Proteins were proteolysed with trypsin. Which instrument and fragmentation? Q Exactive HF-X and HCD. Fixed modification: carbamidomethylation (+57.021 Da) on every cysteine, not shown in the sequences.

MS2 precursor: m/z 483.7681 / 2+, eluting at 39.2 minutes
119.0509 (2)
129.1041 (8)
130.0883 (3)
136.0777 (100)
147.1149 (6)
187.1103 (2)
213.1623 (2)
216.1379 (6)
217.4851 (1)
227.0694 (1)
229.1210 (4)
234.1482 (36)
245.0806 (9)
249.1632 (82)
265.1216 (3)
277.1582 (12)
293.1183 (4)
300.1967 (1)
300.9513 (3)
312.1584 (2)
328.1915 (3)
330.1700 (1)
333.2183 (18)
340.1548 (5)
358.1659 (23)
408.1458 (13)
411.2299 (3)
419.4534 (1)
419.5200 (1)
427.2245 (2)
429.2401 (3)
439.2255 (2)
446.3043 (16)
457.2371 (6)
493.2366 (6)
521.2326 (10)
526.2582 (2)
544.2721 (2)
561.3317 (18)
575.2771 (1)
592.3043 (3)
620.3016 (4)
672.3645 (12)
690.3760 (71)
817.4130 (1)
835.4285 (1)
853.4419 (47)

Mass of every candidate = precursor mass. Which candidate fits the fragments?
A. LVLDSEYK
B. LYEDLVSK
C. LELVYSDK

Choose B, LYEDLVSK.

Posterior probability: 99%
What each peak is: 147.1149 is y1+, 234.1482 is y2+, 333.2183 is y3+, 446.3043 is y4+, 561.3317 is y5+, 690.3760 is y6+, 853.4419 is y7+, 427.2245 is y7++, 277.1582 is b2+, 521.2326 is b4+, 129.1041 is y1-H2O+, 130.0883 is y1-NH3+, 216.1379 is y2-H2O+, 672.3645 is y6-H2O+, 835.4285 is y7-H2O+, 249.1632 is a2+, 493.2366 is a4+, 187.1103 is int(VS), 213.1623 is int(LV), 227.0694 is int(ED-H2O), 229.1210 is int(DL), 245.0806 is int(ED), 265.1216 is int(YE-CO), 293.1183 is int(YE), 300.1967 is int(LVS), 328.1915 is int(DLV), 340.1548 is int(EDL-H2O), 358.1659 is int(EDL), 408.1458 is int(YED), 457.2371 is int(EDLV), 136.0777 is imm Y